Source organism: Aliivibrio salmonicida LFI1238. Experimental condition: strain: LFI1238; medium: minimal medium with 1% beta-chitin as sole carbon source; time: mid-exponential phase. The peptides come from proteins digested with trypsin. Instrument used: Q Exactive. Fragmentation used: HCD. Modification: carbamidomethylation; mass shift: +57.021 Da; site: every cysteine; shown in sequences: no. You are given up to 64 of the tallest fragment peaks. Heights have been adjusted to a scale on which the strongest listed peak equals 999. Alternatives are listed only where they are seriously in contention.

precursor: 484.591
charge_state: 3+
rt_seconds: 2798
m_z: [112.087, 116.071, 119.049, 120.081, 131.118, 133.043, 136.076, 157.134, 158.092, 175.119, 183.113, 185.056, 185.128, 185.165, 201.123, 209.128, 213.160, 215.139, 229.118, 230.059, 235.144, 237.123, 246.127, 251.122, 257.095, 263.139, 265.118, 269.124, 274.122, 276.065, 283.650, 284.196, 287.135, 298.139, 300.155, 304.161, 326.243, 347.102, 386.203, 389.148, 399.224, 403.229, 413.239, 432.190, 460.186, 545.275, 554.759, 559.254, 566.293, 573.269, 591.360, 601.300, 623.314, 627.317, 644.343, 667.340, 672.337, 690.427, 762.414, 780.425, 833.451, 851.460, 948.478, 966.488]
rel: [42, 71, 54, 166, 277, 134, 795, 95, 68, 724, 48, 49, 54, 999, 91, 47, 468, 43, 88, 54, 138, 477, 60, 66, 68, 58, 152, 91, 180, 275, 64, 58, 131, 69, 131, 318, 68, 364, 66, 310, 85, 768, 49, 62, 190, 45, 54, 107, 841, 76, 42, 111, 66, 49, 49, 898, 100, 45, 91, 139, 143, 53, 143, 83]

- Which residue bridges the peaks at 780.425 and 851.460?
  A residue mass of 71.037, that of alanine (A), matches the observed gap of 71.035.

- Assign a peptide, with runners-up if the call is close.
  LVLCDALTYVER, 0.99

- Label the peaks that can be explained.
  {"112.087": "Imm-R-NH3", "133.043": "Imm-C(cam)", "136.076": "Imm-Y", "157.134": "internal AL-CO", "158.092": "y1-NH3", "175.119": "y1", "185.128": "internal AL", "185.165": "a2", "201.123": "internal VE-CO", "213.160": "b2", "215.139": "internal LT", "229.118": "internal VE", "235.144": "internal YV-CO", "237.123": "internal TY-CO", "246.127": "internal LC-CO", "263.139": "internal YV", "265.118": "internal TY", "274.122": "internal LC", "276.065": "internal CD", "283.650": "y4++", "287.135": "y2-NH3", "300.155": "internal DAL", "304.161": "y2", "326.243": "b3", "347.102": "internal CDA", "386.203": "y3-NH3", "389.148": "internal LCD", "403.229": "y3", "460.186": "internal LCDA", "554.759": "y9-H2O++", "566.293": "y4", "601.300": "b5", "644.343": "a6", "667.340": "y5", "672.337": "b6", "762.414": "y6-H2O", "780.425": "y6", "833.451": "y7-H2O", "851.460": "y7", "948.478": "y8-H2O", "966.488": "y8"}

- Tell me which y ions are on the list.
  y1, y2, y3, y4, y5, y6, y7 and y8.

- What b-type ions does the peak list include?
  b2, b3, b5 and b6.